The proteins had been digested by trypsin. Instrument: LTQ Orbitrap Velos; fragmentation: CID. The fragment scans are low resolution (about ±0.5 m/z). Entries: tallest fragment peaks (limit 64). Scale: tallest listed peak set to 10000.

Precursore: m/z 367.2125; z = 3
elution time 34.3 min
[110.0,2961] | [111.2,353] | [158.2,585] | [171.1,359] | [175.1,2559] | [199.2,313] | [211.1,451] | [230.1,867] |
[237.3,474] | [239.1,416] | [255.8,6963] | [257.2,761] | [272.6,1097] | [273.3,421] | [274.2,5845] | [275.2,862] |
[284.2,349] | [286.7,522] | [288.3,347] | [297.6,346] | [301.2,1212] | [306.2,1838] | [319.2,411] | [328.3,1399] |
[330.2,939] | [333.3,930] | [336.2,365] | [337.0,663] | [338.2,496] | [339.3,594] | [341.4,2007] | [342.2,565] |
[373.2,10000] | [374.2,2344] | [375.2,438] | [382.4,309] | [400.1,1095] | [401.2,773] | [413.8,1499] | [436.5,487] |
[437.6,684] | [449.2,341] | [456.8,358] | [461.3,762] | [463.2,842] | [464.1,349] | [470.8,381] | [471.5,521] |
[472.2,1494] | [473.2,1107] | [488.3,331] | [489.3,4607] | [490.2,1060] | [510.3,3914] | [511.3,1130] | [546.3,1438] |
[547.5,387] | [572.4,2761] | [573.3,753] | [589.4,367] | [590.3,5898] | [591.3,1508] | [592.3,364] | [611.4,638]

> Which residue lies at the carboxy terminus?
Residue: arginine (R).

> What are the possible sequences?
[TMT6plex]-AGMTHVVR
Confidence: 99%
Alternatives: none

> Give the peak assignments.
110.0 imm(H), 175.1 y1, 255.8 y4 2+, 257.2 y2-NH3, 274.2 y2, 301.2 b1, 306.2 y5 2+, 330.2 a2, 373.2 y3, 374.2 y3 isotope, 400.1 y7 2+, 413.8 b6 2+, 463.2 b7 2+, 489.3 b3, 490.2 b3 isotope, 510.3 y4, 511.3 y4 isotope, 590.3 b4, 591.3 b4 isotope, 611.4 y5

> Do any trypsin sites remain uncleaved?
Zero missed sites.